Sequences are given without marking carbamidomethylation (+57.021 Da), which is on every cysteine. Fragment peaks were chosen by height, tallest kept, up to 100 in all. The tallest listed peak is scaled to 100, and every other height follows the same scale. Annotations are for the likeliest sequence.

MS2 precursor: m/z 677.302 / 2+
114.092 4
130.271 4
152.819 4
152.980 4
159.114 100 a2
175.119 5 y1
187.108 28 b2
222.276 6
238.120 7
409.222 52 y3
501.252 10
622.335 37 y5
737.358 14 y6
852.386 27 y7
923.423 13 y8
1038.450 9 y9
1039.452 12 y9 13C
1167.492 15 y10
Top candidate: SVEDADDNVSFR (99%)
PTMs: none
Calculated mass: 1352.5844 Da
Share of listed intensity explained: 89%
Cleavages seen: 8 of 11
Species: Homo sapiens
Neutral mass: 1352.589 Da

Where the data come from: Sample source (organism): Homo sapiens. The method of fragmentation was HCD.